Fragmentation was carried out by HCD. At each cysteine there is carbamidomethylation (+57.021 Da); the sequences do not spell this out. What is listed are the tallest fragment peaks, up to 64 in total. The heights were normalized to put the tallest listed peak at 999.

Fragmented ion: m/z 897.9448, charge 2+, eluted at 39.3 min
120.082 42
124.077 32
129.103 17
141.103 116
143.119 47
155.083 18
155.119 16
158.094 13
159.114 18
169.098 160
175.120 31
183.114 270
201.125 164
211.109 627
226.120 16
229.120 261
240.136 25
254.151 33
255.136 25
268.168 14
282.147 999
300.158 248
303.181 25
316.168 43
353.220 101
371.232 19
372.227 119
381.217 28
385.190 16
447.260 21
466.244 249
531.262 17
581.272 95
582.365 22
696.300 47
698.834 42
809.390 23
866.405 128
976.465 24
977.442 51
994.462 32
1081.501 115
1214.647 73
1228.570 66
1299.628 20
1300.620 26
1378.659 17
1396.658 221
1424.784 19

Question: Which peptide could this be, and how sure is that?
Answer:
* (ac)-SVAVPAFSQGLDDYGAR (99%)

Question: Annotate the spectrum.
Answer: b3-H2O 282.147, b2-H2O 211.109, b2 229.120, y4 466.244, b3 300.158, y13 1396.658, a2 201.125, int(PA) 169.098, y8 866.405, int(PA-CO) 141.103, y10 1081.501, y5 581.272, y11 1228.570, y9-NH3 977.442, y6 696.300, int(PAF) 316.168, y13++ 698.834, imm. F 120.082, y9 994.462, y1 175.120, b4-H2O 381.217, y3 303.181, y7 809.390, y13-H2O 1378.659, int(PAFSQ) 531.262, int(AVP) 268.168, y1-NH3 158.094

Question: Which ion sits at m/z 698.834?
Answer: Peak m/z 698.834 -> y13++: the last 13 residues (PAFSQGLDDYGAR), charge 2+.

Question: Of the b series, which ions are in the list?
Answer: b2 and b3.

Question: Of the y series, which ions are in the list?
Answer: y1, y3, y4, y5, y6, y7, y8, y9, y10, y11 and y13.

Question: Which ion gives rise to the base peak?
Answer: The peak at m/z 282.147 is b3-H2O: the first 3 residues (SVA), charge 1+ after loss of water.